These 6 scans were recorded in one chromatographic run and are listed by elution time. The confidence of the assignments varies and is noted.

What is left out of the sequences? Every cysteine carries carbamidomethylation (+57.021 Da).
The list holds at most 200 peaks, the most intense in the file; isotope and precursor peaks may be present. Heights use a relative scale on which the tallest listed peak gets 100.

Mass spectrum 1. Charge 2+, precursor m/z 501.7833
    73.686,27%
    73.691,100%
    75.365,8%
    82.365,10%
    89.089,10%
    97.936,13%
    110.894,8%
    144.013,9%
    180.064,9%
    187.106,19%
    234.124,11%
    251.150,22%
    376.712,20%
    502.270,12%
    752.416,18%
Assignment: no peptide assigned

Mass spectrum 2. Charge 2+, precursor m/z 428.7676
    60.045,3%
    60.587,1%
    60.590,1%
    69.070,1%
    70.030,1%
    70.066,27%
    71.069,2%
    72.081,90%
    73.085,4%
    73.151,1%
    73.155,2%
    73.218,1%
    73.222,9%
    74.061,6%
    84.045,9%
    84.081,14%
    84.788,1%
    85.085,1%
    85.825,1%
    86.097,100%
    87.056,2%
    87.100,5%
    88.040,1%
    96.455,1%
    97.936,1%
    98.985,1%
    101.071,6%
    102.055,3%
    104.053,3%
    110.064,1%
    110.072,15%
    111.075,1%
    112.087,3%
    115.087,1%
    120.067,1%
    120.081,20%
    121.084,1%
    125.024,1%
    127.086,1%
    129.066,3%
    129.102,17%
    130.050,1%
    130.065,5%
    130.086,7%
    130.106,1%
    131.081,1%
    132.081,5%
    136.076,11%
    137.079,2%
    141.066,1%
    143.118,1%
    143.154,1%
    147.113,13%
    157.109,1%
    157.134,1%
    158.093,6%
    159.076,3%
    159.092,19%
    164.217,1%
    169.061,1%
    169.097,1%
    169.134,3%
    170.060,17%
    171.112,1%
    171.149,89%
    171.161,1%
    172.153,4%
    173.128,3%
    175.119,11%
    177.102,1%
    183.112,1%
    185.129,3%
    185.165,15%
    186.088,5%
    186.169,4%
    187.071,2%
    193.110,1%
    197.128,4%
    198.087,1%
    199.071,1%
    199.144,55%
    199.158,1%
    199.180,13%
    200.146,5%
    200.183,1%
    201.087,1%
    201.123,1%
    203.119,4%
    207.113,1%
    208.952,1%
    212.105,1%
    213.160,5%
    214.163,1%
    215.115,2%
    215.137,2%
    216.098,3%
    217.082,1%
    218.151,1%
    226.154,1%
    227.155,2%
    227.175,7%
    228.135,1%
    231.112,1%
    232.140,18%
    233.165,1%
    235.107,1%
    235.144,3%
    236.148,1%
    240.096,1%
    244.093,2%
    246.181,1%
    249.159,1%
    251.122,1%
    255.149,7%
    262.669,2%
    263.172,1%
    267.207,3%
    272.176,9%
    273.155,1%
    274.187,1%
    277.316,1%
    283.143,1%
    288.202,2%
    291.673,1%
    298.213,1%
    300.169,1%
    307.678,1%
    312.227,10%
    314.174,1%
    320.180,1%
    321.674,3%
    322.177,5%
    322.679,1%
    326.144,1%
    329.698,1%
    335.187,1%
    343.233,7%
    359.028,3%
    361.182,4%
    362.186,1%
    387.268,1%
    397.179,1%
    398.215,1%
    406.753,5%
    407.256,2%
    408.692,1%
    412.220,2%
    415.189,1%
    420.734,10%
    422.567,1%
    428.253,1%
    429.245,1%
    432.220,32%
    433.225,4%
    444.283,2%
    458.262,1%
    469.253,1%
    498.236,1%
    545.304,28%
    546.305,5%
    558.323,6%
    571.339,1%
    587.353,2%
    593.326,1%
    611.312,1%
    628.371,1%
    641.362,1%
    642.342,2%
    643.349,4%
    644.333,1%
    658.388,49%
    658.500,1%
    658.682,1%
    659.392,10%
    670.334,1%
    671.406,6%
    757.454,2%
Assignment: VVLELAGR (prob. 50%)
What each peak is: imm. V (72.081), imm. V isotope (73.085), imm. E-H2O (84.045), imm. L/I (86.097), imm. L/I isotope (87.100), internal AG-CO (101.071), imm. E (102.055), imm. R-NH3 (112.087), internal AG (129.066), y1-H2O (157.109), internal LA-CO (157.134), y1-NH3 (158.093), a2 (171.149), a2 isotope (172.153), y1 (175.119), internal LA (185.129), internal VL-CO (185.165), internal VL-CO isotope (186.169), b2 (199.144), b2 isotope (200.146), internal VL (213.160), internal VL isotope (214.163), y2-NH3 (215.115), y2 (232.140), y5++ (273.155), b3 (312.227), internal ELA (314.174), y6++ (329.698), y5 (545.304), y5 isotope (546.305), y6-NH3 (641.362), y6 (658.388), y6 isotope (659.392), y7 (757.454)

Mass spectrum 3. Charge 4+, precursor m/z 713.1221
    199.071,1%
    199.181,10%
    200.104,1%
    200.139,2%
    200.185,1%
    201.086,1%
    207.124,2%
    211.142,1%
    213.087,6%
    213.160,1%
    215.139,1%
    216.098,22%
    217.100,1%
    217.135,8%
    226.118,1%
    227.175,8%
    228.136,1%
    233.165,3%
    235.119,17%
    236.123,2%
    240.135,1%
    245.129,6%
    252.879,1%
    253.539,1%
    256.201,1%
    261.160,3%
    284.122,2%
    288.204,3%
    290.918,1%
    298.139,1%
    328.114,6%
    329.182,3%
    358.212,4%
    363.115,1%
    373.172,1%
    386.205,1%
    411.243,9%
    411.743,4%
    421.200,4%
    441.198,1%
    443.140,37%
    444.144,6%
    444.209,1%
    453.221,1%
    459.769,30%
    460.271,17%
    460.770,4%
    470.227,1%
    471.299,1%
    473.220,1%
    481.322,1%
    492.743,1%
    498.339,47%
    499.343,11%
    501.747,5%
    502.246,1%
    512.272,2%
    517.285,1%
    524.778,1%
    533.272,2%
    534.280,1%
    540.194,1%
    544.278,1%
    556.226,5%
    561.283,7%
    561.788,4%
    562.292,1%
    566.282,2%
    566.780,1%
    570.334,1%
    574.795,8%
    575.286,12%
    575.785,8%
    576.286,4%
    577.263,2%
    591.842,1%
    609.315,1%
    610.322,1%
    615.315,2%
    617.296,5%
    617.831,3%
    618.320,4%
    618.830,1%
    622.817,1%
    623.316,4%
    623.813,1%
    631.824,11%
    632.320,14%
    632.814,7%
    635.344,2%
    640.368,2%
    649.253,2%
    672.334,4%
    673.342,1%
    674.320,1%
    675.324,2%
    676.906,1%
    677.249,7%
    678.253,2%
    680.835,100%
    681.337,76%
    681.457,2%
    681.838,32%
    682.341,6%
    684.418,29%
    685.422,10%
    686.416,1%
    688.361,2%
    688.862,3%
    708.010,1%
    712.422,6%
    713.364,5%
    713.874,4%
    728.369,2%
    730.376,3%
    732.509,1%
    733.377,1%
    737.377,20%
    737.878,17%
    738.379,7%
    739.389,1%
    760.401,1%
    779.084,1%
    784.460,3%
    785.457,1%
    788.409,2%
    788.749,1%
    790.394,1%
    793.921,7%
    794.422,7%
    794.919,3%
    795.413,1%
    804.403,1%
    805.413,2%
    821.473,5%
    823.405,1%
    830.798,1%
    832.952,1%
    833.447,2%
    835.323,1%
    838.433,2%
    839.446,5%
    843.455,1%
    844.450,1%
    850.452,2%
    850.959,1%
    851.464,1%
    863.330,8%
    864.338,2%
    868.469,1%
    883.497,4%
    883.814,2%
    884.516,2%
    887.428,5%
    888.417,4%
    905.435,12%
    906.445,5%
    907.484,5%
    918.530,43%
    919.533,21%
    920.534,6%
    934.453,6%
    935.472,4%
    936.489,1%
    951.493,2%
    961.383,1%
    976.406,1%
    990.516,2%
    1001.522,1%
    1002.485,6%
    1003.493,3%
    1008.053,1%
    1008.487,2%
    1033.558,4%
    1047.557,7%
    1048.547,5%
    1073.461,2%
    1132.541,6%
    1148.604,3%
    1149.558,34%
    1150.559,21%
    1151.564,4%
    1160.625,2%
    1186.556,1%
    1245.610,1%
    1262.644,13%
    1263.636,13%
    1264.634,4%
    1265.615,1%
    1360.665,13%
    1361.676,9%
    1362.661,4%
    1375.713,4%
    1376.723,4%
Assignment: no confident match

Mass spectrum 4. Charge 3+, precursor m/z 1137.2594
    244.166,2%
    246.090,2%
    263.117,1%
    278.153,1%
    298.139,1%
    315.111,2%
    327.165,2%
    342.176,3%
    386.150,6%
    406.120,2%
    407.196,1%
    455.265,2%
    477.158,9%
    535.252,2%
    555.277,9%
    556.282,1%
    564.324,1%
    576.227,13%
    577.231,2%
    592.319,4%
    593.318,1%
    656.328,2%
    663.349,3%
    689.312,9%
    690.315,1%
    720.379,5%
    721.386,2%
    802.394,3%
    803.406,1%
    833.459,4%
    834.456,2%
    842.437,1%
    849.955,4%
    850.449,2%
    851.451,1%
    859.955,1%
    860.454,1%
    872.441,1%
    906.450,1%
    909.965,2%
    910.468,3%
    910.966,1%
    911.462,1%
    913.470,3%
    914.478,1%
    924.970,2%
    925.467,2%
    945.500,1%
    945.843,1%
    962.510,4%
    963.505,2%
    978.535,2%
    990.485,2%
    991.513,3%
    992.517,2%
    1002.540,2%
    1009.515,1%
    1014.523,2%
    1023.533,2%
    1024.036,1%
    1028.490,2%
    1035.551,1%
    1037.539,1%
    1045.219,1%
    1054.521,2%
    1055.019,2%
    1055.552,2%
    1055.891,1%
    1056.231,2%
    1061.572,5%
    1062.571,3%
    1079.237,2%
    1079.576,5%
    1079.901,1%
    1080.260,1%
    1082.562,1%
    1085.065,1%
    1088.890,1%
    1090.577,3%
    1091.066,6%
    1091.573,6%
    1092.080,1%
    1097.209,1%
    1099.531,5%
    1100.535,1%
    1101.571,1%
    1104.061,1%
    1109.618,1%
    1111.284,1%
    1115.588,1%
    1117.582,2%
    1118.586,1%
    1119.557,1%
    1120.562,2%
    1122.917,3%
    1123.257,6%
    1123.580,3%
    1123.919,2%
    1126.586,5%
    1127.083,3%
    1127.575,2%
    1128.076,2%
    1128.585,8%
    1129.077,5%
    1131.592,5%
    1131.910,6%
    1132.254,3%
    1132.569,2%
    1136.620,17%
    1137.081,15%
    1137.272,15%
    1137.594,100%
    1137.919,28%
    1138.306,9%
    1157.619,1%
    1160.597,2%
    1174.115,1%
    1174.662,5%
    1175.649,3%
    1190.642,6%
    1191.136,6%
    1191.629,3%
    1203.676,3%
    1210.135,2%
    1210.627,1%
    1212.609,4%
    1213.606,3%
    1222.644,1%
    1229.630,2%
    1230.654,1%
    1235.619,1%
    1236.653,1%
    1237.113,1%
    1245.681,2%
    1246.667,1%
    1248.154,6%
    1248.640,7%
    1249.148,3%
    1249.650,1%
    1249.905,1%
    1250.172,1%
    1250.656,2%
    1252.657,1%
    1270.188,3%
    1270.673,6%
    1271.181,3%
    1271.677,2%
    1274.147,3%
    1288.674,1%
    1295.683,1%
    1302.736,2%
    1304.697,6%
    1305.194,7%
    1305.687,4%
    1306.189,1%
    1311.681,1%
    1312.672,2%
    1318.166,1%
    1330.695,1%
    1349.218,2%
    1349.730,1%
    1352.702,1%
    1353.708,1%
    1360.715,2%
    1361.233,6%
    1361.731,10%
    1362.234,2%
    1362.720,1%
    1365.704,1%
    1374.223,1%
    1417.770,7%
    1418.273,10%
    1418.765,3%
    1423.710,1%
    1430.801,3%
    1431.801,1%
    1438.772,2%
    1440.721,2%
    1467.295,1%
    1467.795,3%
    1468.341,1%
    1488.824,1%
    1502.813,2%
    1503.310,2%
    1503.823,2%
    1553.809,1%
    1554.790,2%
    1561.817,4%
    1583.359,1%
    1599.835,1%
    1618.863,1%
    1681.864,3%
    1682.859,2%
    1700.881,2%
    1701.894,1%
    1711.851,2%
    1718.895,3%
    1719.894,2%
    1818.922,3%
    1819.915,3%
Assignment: no peptide assigned

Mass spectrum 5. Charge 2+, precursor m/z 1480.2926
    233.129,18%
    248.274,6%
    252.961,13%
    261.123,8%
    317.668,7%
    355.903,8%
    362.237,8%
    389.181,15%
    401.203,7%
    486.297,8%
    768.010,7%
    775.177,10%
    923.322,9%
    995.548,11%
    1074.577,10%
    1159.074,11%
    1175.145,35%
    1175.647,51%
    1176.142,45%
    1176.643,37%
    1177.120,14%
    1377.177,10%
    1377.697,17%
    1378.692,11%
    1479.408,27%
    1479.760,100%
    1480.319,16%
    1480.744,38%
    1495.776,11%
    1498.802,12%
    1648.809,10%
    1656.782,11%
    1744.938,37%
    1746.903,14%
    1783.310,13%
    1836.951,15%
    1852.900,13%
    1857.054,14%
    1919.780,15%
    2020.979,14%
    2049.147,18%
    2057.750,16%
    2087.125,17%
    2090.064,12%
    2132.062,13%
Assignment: no confident match

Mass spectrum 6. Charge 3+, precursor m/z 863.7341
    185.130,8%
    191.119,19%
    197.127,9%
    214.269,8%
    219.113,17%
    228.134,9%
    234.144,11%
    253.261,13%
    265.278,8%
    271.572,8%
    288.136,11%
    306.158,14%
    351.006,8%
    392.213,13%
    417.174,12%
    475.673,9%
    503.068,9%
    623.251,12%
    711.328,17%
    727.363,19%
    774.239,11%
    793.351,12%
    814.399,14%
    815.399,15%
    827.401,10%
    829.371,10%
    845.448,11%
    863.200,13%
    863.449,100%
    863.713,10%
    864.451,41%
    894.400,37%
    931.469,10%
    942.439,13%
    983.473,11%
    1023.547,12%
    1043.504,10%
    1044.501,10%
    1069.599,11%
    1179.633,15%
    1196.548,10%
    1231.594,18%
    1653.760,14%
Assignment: unknown

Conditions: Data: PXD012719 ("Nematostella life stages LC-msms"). Origin (species): Nematostella vectensis. Digestion enzyme: trypsin. These are HCD spectra acquired on Q Exactive.